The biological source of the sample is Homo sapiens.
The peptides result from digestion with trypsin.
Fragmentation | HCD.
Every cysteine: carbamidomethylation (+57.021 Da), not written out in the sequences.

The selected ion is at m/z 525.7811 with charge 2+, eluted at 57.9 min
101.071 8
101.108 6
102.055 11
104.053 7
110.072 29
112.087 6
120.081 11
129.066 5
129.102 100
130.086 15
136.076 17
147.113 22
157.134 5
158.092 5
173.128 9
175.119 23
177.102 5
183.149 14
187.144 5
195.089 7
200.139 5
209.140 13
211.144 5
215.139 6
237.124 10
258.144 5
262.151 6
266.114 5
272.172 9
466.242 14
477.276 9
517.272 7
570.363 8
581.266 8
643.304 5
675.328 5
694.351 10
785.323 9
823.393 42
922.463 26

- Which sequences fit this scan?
  KVELDQYR
ID confidence: near certain, 99%

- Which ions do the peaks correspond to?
  175.12 -> y1 +R; 466.24 -> y3 +QY; 581.27 -> y4 +D; 694.35 -> y5 +L; 823.39 -> y6 +E; 922.46 -> y7 +V; 158.09 -> y1-NH3; 211.14 -> b2-NH3; 101.11 -> a1; 517.27 -> prec-NH3^2+; 101.07 -> immonium Q; 102.06 -> immonium E; 112.09 -> immonium R-NH3; 136.08 -> immonium Y

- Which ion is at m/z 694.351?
  That peak, m/z 694.351, is y5: the last 5 residues (LDQYR), charge 1+.